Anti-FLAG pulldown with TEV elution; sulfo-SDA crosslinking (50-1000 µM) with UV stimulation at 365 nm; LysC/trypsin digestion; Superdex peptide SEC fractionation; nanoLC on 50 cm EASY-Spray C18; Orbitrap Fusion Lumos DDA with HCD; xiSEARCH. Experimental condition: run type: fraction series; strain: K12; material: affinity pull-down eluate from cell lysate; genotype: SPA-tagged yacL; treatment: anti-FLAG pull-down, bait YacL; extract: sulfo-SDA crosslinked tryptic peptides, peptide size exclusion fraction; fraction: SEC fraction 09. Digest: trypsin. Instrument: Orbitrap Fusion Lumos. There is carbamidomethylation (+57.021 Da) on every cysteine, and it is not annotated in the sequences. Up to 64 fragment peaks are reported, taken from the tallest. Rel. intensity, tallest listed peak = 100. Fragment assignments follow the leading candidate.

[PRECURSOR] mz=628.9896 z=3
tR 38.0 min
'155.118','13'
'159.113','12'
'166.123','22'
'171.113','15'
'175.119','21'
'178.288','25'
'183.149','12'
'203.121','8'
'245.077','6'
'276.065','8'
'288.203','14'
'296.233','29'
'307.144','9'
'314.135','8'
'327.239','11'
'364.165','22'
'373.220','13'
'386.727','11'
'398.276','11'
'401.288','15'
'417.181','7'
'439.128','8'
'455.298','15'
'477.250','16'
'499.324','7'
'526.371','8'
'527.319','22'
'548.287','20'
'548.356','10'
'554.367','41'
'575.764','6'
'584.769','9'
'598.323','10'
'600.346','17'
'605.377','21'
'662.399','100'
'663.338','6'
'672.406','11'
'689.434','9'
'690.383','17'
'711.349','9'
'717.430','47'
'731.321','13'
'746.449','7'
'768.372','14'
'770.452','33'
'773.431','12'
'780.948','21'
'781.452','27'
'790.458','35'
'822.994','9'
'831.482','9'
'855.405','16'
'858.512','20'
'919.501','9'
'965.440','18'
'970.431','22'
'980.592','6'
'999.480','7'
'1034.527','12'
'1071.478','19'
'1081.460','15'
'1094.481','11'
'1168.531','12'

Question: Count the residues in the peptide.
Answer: 18 amino acid residues.

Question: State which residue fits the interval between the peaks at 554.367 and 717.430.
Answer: The interval measures 163.063 and matches tyrosine (Y), residue mass 163.063.

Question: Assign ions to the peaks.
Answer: y2 at 307.14 | internal-PTD at 314.14 | y3 at 364.17 | b5 at 455.30 | y4 at 477.25 | a6 at 526.37 | y5 at 548.29 | b6 at 554.37 | y11-H2O(2+) at 575.76 | y11(2+) at 584.77 | a7 at 689.43 | y6 at 711.35 | b7 at 717.43 | y7 at 768.37 | y8 at 855.41 | y9 at 970.43 | y10 at 1071.48 | y11 at 1168.53

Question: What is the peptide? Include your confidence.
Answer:
1) KGGVIVYPTDSGYALGCK [0.99]

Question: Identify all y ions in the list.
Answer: y2, y3, y4, y5, y6, y7, y8, y9, y10 and y11.

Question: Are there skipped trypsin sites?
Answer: The number of missed sites is 1: after K1.